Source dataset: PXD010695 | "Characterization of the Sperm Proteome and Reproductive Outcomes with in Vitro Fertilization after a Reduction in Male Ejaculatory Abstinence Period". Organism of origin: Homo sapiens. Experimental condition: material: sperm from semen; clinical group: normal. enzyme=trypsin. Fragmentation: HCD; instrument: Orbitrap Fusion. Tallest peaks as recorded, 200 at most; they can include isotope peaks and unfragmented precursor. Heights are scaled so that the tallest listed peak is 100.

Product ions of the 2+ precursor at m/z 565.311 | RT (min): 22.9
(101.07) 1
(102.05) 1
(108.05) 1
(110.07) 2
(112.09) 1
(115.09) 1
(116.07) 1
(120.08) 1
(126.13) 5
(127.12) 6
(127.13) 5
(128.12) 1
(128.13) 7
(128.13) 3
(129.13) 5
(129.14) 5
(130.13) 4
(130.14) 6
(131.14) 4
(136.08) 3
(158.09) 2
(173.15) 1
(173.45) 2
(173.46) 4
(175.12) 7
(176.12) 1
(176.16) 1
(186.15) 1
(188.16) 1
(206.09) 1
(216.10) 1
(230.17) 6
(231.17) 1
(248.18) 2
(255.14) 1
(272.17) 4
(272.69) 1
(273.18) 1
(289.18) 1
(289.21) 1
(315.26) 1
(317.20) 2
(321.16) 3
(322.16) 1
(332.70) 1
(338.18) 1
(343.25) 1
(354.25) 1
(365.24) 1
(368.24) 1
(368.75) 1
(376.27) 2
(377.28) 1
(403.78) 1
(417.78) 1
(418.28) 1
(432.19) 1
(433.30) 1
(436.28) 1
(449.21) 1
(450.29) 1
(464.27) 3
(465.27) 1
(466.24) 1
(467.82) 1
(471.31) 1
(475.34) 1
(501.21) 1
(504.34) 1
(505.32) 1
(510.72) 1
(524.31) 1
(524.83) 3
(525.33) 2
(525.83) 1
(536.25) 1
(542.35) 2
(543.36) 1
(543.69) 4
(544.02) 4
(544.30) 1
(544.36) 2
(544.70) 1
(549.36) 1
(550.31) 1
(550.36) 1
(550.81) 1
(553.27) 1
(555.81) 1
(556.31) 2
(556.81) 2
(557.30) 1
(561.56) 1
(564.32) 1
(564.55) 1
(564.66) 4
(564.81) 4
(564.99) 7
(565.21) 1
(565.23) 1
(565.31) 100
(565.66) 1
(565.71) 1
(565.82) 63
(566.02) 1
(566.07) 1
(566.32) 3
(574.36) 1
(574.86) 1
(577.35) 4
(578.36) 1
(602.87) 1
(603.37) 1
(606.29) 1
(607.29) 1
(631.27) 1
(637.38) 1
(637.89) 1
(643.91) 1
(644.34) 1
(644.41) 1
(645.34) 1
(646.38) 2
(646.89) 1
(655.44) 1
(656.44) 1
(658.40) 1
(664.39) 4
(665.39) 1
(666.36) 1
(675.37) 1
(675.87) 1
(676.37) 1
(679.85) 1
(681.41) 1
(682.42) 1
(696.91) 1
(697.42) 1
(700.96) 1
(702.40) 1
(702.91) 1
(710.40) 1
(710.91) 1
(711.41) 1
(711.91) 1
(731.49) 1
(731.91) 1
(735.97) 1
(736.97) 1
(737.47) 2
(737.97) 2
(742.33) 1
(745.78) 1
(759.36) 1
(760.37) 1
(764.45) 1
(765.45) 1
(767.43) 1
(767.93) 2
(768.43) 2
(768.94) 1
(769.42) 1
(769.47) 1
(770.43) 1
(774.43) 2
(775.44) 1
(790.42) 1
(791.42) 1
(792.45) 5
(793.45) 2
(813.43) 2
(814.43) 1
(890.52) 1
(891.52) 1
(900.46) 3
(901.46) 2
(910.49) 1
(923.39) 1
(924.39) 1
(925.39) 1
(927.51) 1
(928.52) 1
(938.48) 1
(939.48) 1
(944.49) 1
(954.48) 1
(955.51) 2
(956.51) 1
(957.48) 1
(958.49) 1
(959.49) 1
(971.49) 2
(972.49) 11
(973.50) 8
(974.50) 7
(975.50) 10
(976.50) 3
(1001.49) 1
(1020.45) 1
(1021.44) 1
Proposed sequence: (+229.16)-SFLSQYR
Conf.: 90%
Close rivals: none close
Modifications: a TMT 6/10/11-plex tag on the N-terminus
Chemical formula: C49[13C]4H81N12[15N]O14
Calculated mass: 1128.6130 Da
Bonds covered: 6 of 6
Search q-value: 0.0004
Source protein: Spermatogenesis-associated protein 7 (SPATA7, Q9P0W8)
Residues: 251-257
Order taken from the database: none
Identified fragments:
565.31: p++
565.82: p++ iso1
128.13: reporter ion
175.12: y1
127.12: reporter ion
130.14: reporter ion
230.17: whole tag
792.45: b5
126.13: reporter ion
127.13: reporter ion
129.13: reporter ion
129.14: reporter ion
130.13: reporter ion
577.35: b3
664.39: b4
131.14: reporter ion
136.08: Y immonium
128.13: reporter ion
321.16: y2-NH3
566.32: p++ iso2
464.27: b2
646.38: b4-H2O
556.31: p-H2O++
813.43: y6
158.09: y1-NH3
793.45: b5 iso1
317.20: b1
556.81: p-H2O++ iso1
955.51: b6
774.43: b5-H2O
764.45: a5
956.51: b6 iso1
666.36: y5
553.27: y4
927.51: a6
765.45: a5 iso1
814.43: y6 iso1
289.21: a1
112.09: R-NH3 immonium
665.39: b4 iso1
578.36: b3 iso1
928.52: a6 iso1
120.08: F immonium
549.36: a3
465.27: b2 iso1
101.07: Q immonium
338.18: y2
322.16: y2-NH3 iso1
176.12: y1 iso1
231.17: whole tag iso1
775.44: b5-H2O iso1
436.28: a2
536.25: y4-NH3
938.48: b6-NH3
449.21: y3-NH3
939.48: b6-NH3 iso1
466.24: y3
128.12: reporter ion